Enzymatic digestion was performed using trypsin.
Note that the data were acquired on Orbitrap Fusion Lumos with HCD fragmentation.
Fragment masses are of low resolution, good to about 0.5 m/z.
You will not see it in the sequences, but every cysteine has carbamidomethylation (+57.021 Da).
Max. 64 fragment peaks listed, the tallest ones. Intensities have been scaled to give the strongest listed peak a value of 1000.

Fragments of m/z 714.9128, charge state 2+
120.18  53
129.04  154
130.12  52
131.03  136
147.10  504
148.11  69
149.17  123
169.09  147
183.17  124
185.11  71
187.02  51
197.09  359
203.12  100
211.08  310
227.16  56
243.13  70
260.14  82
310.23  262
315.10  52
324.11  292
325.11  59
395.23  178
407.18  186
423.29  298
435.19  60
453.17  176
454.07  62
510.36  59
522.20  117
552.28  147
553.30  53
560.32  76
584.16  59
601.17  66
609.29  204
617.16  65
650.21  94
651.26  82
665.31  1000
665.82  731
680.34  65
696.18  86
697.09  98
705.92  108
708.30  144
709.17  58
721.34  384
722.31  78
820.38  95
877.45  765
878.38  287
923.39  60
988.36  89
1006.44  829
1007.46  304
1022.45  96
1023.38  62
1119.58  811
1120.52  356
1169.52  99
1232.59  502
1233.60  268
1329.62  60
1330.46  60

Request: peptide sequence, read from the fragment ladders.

The precursor ion at m/z 714.9128 carries charge 2+, so its neutral mass is 1427.811 Da.

y ladder, read from the C-terminal end, beginning with water plus a proton (19.018):
y1 147.10: +128.08 = K/Q
y2 260.14: +113.04 = L/I
y3 407.18: +147.04 = F
y4 522.20: +115.02 = D
y5 650.21: +128.01 = K/Q
y6 721.34: +71.13 = A
y7 820.38: +99.04 = V
y8 877.45: +57.07 = G
y9 1006.44: +128.99 = E
y10 1119.58: +113.14 = L/I
y11 1232.59: +113.01 = L/I
y12 1329.62: +97.03 = P
Intact peptide (MH+) less the final y ion: 99.20 = V

b series (read from the N-terminus; start 1.007, a proton):
b2 197.09: +196.08 = a gap that may be P + V (this step gives no order)
b3 310.23: +113.14 = L/I
b4 423.29: +113.06 = L/I
b5 552.28: +128.99 = E
b6 609.29: +57.01 = G
b7 708.30: +99.01 = V
b ion 1022.45: +314.15 = a gap that may be K/Q + W (this step gives no order)
b ion 1169.52: +147.07 = F
Step from the last b ion to MH+ less water: 241.29 = a gap that may be K/Q + L/I (this step gives no order)

The peptide matched here is VPLLEGVAQDFIK; its mass is calculated as 1427.802 Da. The mass differences alone cannot distinguish L from I or K from Q.

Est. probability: 0.90
Marked peaks: 665.31 [y12²⁺], 1006.44 [y9], 1119.58 [y10], 877.45 [y8], 147.10 [y1], 1232.59 [y11], 721.34 [y6], 197.09 [b2], 1120.52 [y10+i], 1007.46 [y9+i], 423.29 [b4], 878.38 [y8+i], 1233.60 [y11+i], 310.23 [b3], 609.29 [b6], 407.18 [y3], 395.23 [a4], 129.04 [y1-H2O], 552.28 [b5], 169.09 [a2], 708.30 [b7], 522.20 [y4], 705.92 [precursor-H2O²⁺], 1169.52 [b11], 1022.45 [b10], 820.38 [y7], 650.21 [y5], 260.14 [y2], 722.31 [y6+i], 560.32 [y10²⁺], 243.13 [y2-NH3], 680.34 [a7], 1023.38 [b10+i], 1329.62 [y12], 1330.46 [y12+i], 709.17 [b7+i], 120.18 [imm. F], 553.30 [b5+i]